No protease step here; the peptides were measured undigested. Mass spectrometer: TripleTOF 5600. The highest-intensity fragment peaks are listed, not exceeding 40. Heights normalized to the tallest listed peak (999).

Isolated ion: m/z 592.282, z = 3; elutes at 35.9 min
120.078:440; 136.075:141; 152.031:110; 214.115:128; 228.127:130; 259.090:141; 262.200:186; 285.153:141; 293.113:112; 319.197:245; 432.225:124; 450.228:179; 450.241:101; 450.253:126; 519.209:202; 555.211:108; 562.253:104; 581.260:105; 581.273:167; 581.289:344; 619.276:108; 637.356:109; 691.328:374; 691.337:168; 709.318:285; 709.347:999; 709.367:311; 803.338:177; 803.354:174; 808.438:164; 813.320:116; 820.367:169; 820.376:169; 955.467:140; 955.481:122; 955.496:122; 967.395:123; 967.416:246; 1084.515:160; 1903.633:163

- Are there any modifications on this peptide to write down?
  No, none to report.

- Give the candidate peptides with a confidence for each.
    GQVNYEEFVQMMTAK | 99%

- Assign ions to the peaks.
  319.197	y3
450.241	y4
581.273	y5
709.347	y6
955.467	y8
1084.515	y9
285.153	b3
562.253	b5
691.328	b6
820.367	b7
967.416	b8
432.225	y4-H2O
803.338	b7-NH3
214.115	internal VN
259.090	internal EE
293.113	internal YE
120.078	immonium F
136.075	immonium Y

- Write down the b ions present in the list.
  b3, b5, b6, b7 and b8.